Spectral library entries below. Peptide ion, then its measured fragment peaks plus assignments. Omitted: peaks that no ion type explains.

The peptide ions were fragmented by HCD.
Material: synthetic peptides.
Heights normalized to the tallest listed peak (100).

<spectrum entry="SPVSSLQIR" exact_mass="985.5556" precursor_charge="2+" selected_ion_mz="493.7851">
<mz>703.410 450.269 802.479 185.092 616.378 284.161 157.097 484.780 529.346 371.193 416.262 401.743 197.129 175.119 169.134 266.150 288.203 353.182 440.214 187.108 441.264 685.400 458.224 553.298 343.197 699.369 812.457 392.737 299.687 256.166 571.310 159.113 899.530</mz>
<RelativeIntensity>100 56 39 36 30 28 24 13 12 10 9 5 5 4 4 4 4 4 4 3 3 2 2 2 2 1 1 1 1 1 1 1 1</RelativeIntensity>
<ann>"y6" "y8^2" "y7" "b2" "y5" "b3" "a2" "precursor-H2O^2" "y4" "b4" "y3" "y7^2" "internal PV" "y1" "internal PV-CO" "b3-H2O" "y2" "b4-H2O" "b5-H2O" "internal VS" "y8-H2O^2" "y6-H2O" "b5" "b6-H2O" "a4" "b7" "b8" "y7-H2O^2" "y5-H2O^2" "a3" "b6" "internal VS-CO" "y8"</ann>
</spectrum>
Reliability: 0.99